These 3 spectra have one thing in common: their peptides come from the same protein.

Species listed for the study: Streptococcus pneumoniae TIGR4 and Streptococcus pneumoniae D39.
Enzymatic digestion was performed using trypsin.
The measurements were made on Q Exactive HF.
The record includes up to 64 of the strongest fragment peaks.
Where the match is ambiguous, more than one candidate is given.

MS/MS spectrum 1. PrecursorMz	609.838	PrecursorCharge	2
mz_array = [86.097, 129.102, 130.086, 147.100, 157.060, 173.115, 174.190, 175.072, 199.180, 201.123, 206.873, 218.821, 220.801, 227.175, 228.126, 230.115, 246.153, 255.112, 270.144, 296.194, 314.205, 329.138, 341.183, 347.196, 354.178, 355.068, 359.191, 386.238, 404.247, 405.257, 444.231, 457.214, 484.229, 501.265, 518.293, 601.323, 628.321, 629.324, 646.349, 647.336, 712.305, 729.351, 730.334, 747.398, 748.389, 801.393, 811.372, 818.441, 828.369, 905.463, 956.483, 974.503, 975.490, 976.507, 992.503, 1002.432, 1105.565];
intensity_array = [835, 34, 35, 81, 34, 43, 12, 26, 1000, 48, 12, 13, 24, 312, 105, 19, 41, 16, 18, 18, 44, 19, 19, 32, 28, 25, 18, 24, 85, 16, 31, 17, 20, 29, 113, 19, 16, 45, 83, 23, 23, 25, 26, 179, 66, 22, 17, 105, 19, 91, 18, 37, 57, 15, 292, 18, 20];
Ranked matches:
* LLSSATQNGTVK (confidence 99%)
Annotation: 404.247: y4, 518.293: y5, 646.349: y6, 747.398: y7, 818.441: y8, 905.463: y9, 992.503: y10, 1105.565: y11, 227.175: b2, 314.205: b3, 129.102: y1-18, 130.086: y1-17, 386.238: y4-18, 501.265: y5-17, 629.324: y6-17, 444.231: y9-18(2+), 974.503: y10-18, 975.490: y10-17, 296.194: b3-18, 956.483: b10-17, 199.180: a2, 601.323: parent-17(2+), 157.060: internal-SS-18, 175.072: internal-SS, 201.123: internal-LS, 230.115: internal-TQ, 359.191: internal-LSSA, 86.097: immonium L/I

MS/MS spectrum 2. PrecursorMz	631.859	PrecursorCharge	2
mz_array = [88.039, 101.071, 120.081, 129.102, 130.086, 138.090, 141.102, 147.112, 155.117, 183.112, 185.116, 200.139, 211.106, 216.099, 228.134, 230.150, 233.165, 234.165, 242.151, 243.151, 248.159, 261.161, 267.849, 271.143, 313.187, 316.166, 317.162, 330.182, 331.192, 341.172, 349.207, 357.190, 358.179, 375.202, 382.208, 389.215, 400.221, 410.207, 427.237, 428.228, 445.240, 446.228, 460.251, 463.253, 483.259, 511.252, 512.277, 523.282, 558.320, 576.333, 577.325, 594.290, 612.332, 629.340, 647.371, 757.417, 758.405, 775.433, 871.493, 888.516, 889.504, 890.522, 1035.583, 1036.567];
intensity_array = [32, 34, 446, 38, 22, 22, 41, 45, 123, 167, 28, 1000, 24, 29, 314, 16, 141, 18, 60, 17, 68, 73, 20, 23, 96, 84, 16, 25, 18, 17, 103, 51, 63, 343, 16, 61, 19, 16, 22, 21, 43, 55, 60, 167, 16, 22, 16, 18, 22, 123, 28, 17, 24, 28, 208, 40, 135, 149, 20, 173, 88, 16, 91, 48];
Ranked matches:
* NLFLQALNTTK (confidence 99%)
Annotation: 147.112: y1, 248.159: y2, 349.207: y3, 463.253: y4, 576.333: y5, 647.371: y6, 775.433: y7, 888.516: y8, 1035.583: y9, 228.134: b2, 375.202: b3, 129.102: y1-18, 130.086: y1-17, 230.150: y2-18, 331.192: y3-18, 445.240: y4-18, 446.228: y4-17, 558.320: y5-18, 757.417: y7-18, 758.405: y7-17, 871.493: y8-17, 211.106: b2-17, 357.190: b3-18, 358.179: b3-17, 200.139: a2, 216.099: internal-NT, 233.165: internal-LF-28, 242.151: internal-LQ, 261.161: internal-LF, 313.187: internal-LQA, 389.215: internal-FLQ, 400.221: internal-ALNT, 460.251: internal-FLQA, 101.071: immonium Q, 120.081: immonium F

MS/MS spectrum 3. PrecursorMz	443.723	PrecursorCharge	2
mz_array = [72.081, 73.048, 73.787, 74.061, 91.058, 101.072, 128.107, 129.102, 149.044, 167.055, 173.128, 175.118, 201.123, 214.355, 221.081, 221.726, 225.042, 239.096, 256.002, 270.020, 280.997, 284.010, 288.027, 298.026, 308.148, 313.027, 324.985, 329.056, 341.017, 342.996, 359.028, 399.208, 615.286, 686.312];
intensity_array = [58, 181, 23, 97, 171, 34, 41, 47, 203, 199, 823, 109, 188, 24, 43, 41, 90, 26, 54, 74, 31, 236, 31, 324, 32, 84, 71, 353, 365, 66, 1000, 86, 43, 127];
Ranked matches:
* TVATDSHR (confidence 98%)
Annotation: 175.118: y1, 399.208: y3, 615.286: y5, 308.148: y5(2+), 686.312: y6, 201.123: b2, 74.061: a1, 173.128: a2, 72.081: immonium V

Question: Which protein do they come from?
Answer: Beta sliding clamp (dnaN, O06672, Streptococcus pneumoniae).

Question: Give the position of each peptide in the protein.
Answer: NLFLQALNTTK (9-19), TVATDSHR (177-184), LLSSATQNGTVK (280-291).

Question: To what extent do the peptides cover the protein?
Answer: The peptides include 31 of the 378 residues of the protein (8%).